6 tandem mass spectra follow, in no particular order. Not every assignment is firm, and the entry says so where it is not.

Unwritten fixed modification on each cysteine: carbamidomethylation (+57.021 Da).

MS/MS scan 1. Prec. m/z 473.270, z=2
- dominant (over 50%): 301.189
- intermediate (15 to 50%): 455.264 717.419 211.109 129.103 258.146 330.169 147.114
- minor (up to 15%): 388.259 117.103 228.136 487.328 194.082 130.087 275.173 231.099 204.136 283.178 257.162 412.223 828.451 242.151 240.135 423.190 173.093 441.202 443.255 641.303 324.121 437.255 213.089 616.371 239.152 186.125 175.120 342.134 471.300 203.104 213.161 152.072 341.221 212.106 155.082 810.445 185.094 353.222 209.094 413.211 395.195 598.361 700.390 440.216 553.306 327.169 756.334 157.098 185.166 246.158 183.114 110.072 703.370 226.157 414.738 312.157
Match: VQ(+0.98)TEVLQK
Posterior probability: 55%
Other candidates: VQTEVLQK via the M+1 peak (45%)
Peaks accounted for for the first candidate: 717.419 (y6), 211.109 (b2-H2O), 129.103 (y1-H2O), 258.146 (y2-NH3), 330.169 (b3), 147.114 (y1), 388.259 (y3), 487.328 (y4), 130.087 (y1-NH3), 275.173 (y2), 257.162 (y2-H2O), 828.451 (y7-H2O), 441.202 (b4-H2O), 443.255 (internal TEVL), 616.371 (y5), 341.221 (internal VLQ), 598.361 (y5-H2O), 700.390 (y6-NH3), 312.157 (b3-H2O)

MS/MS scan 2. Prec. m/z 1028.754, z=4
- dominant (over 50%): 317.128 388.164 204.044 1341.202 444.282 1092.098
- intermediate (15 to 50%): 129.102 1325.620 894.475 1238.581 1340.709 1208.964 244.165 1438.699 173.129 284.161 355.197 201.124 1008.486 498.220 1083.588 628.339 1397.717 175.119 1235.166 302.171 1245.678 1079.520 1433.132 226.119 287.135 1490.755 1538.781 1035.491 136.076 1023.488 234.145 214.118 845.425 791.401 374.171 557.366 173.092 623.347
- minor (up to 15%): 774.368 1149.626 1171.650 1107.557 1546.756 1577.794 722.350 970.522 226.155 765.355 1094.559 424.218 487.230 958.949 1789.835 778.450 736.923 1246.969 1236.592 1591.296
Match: (+43.01)-CIAVGESDGSIWNPDGIDPKELEDFKLQHGSILGFPK
Posterior probability: 90%
Other candidates: n/a
Peaks accounted for: 317.128 (b2), 388.164 (b3), 204.044 (b1), 1341.202 (y24^2+ isotope), 1092.098 (y19^2+), 129.102 (y1-H2O), 1340.709 (y24^2+), 244.165 (y2), 355.197 (internal PKE), 498.220 (internal PDGID), 1083.588 (y10), 1397.717 (y25^2+), 1490.755 (y26^2+), 1538.781 (y27-NH3^2+), 1149.626 (y20^2+), 970.522 (y17-H2O^2+), 226.155 (y2-H2O), 487.230 (b4)

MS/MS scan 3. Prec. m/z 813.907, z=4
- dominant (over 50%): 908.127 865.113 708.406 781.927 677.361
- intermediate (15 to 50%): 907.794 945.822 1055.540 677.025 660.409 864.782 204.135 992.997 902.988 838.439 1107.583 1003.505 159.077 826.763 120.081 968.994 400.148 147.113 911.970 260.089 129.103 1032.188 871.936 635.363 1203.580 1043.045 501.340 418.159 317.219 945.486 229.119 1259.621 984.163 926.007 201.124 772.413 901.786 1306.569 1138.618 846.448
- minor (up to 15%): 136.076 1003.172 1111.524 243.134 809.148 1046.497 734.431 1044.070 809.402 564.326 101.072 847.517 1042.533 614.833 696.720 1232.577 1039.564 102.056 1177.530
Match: TGSGDIENYNDATQ(+0.98)VRDCRLSGLLDLALGK
Posterior probability: 55%
Other candidates: TGSGDIENYNDATQVRDCRLSGLLDLALGK via the M+1 peak (20%); TGSGDIEN(+0.98)YNDATQVRDCRLSGLLDLALGK (5%); TGSGDIENYN(+0.98)DATQVRDCRLSGLLDLALGK (5%)
Peaks accounted for for the first candidate: 908.127 (y24^3+), 865.113 (y23^3+), 708.406 (y13^2+), 945.822 (y25^3+), 204.135 (y2), 1003.505 (y27^3+ isotope), 159.077 (b2), 400.148 (b5-H2O), 147.113 (y1), 260.089 (internal SGD), 129.103 (y1-H2O), 1032.188 (y28^3+), 501.340 (y5), 418.159 (b5), 317.219 (y3), 984.163 (y26^3+), 136.076 (immonium Y), 1003.172 (y27^3+), 1044.070 (y19^2+), 809.402 (prec-H2O^4+), 102.056 (immonium E), 1177.530 (b21^2+)

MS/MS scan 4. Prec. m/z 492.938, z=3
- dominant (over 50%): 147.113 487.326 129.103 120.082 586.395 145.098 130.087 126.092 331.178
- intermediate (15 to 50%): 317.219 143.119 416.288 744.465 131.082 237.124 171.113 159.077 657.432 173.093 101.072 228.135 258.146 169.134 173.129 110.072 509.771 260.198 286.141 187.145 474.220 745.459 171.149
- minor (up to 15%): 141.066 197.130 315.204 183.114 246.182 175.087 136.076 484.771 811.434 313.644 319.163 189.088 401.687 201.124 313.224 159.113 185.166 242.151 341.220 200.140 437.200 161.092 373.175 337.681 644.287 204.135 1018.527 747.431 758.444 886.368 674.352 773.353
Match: (+42.01)-TSKDTSASAVAVGLK
Posterior probability: 98%
Other candidates: n/a
Peaks accounted for: 147.113 (y1), 487.326 (y5), 129.103 (y1-H2O), 586.395 (y6), 130.087 (y1-NH3), 317.219 (y3), 416.288 (y4), 744.465 (y8), 657.432 (y7), 228.135 (internal AVG), 258.146 (internal SAV), 260.198 (y2), 474.220 (b4), 401.687 (b8-H2O^2+), 159.113 (y3^2+), 242.151 (internal AVA), 341.220 (internal AVAV), 437.200 (b9-H2O^2+), 644.287 (b6-H2O)

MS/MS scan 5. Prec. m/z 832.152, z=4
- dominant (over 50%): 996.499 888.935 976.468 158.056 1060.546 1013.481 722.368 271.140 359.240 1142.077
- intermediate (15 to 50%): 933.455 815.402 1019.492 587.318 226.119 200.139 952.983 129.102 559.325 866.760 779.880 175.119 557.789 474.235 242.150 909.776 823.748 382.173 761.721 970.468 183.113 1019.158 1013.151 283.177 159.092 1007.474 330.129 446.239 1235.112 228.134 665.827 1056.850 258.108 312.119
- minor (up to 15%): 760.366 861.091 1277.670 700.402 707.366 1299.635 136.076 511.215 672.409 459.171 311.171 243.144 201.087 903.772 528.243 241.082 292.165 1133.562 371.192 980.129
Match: (+43.01)-NLQEAEEWYKSKFADLSEAANRNNDALR
Posterior probability: 99%
Other candidates: n/a
Peaks accounted for: 996.499 (y18^2+), 888.935 (y16^2+), 976.468 (y25^3+), 158.056 (b1), 1060.546 (y19^2+), 722.368 (y13^2+), 271.140 (b2), 359.240 (y3), 1142.077 (y20^2+), 933.455 (y24^3+), 815.402 (y15^2+), 1019.492 (y26^3+ isotope), 952.983 (y17^2+), 866.760 (y22^3+), 779.880 (y14^2+), 175.119 (y1), 557.789 (y10^2+), 242.150 (internal LQ), 909.776 (y23^3+), 823.748 (y21^3+), 382.173 (b3-NH3), 761.721 (y20^3+), 1019.158 (y26^3+), 159.092 (immonium W), 330.129 (internal EAE), 1235.112 (y21^2+), 665.827 (y12^2+), 1056.850 (y27^3+), 258.108 (internal QE), 312.119 (internal EAE-H2O), 707.366 (y19^3+), 1299.635 (y22^2+), 136.076 (immonium Y), 511.215 (b4-NH3), 459.171 (internal EAEE), 243.144 (a2), 201.087 (internal EA), 528.243 (b4), 292.165 (internal YK), 1133.562 (y20-NH3^2+), 371.192 (internal LQE)

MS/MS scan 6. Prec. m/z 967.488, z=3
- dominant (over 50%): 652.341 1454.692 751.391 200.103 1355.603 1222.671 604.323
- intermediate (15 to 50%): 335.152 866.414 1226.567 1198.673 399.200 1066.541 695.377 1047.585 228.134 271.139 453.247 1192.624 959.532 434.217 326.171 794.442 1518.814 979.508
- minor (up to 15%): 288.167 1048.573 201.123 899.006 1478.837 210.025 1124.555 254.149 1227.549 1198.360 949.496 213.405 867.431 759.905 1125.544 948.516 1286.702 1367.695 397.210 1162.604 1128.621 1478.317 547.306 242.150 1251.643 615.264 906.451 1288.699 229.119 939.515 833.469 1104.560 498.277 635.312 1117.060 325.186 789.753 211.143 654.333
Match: AQAQPGVPLGELGQVVECSLDFGLVCR via the M+1 peak
Posterior probability: 90%
Other candidates: n/a
Peaks accounted for: 652.341 (b7), 1454.692 (y12), 751.391 (y6), 200.103 (b2), 1355.603 (y11), 604.323 (y5), 335.152 (y2), 866.414 (y7), 1226.567 (y10), 399.200 (b4), 1066.541 (y9), 228.134 (internal QV), 271.139 (b3), 434.217 (y3), 979.508 (y8), 201.123 (internal SL), 1124.555 (y20^2+), 254.149 (internal PGV), 397.210 (internal PLGE), 547.306 (y4), 229.119 (internal VE), 635.312 (b7-NH3), 211.143 (internal PL)

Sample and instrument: Biological source: Homo sapiens. Protease for the digest: trypsin. Fragmentation used: HCD.